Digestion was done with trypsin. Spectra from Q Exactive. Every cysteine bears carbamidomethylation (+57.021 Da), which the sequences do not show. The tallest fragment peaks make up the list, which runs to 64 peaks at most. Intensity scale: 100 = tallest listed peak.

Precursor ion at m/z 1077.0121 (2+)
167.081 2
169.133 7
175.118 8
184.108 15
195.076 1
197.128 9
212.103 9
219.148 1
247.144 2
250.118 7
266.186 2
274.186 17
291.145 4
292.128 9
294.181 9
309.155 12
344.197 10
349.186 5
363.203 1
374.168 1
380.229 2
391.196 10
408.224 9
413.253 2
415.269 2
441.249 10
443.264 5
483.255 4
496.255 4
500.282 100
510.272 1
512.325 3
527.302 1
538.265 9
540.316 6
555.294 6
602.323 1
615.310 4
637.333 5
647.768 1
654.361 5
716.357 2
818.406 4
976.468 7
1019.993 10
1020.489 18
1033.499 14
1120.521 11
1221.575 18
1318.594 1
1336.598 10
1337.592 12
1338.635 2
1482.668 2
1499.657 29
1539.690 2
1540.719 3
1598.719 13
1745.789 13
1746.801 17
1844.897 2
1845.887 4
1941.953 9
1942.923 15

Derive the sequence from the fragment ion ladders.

At charge 2+, a precursor m/z of 1077.0121 gives a neutral mass of 2152.010 Da.

y ions: C-terminus first, starting mass water plus a proton (19.018):
y1 175.118: +156.100 = R
y2 274.186: +99.068 = V
y4 500.282: +226.096 = a gap (could be E + P, in either order)
y5 615.310: +115.028 = D
y6 716.357: +101.047 = T
y8 976.468: +260.111 = a gap (could be L/I + M(+15.99), or P + Y, in either order)
y 1221.575: +245.107 = a stretch that the mass alone does not identify
y 1336.598: +115.023 = D
y 1499.657: +163.059 = Y
y 1598.719: +99.062 = V
y 1745.789: +147.070 = F
Delta (MH+ - last y): 407.23 = a stretch that the mass alone does not identify

The b series is read from the N-terminus and starts from a proton (1.007):
b2 212.103: +211.096 = a gap (could be N + P, in either order)
b3 309.155: +97.052 = P
b4 408.224: +99.069 = V
b5 555.294: +147.070 = F
b6 654.361: +99.067 = V
b 1033.499: +379.138 = a stretch that the mass alone does not identify
b 1120.521: +87.022 = S

Between the cleavages of b 1033.499 and y 1221.575, by the precursor mass: 101.05 = T
Between the cleavages of b 1120.521 and y 976.468, by the precursor mass: 57.04 = G

Result: [gap 211.096]PVFVYDTSG[gap 260.111]TD[gap 226.096]VR, incomplete where a mass is shown.

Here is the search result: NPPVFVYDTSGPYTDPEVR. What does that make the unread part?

NP weighs 211.096, for the gap of 211.096.
PY weighs 260.116, for the gap of 260.111.
PE weighs 226.095, for the gap of 226.096.
The whole peptide comes to 2152.011 Da, against 2152.010 measured.

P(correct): 99%
Explained peaks: {"y1": 175.118, "y2": 274.186, "y4": 500.282, "y5": 615.310, "y6": 716.357, "y8": 976.468, "y11": 1221.575, "y12": 1336.598, "y13": 1499.657, "y14": 1598.719, "y15": 1745.789, "y18^2": 1019.993, "b2": 212.103, "b3": 309.155, "b4": 408.224, "b5": 555.294, "b6": 654.361, "b9": 1033.499, "b10": 1120.521, "y4-NH3": 483.255, "y12-H2O": 1318.594, "b2-NH3": 195.076, "b3-H2O": 291.145, "b3-NH3": 292.128, "b4-NH3": 391.196, "b5-NH3": 538.265, "b6-NH3": 637.333, "a2": 184.108, "a4": 380.229, "internal-PV-CO": 169.133, "internal-PV": 197.128, "internal-VF-CO": 219.148, "internal-VF": 247.144, "internal-PPV": 294.181, "internal-PVF": 344.197, "internal-PPVF": 441.249, "internal-PVFV": 443.264, "internal-PPVFV": 540.316, "y18^2 isotope": 1020.489, "y12 isotope": 1337.592, "y15 isotope": 1746.801}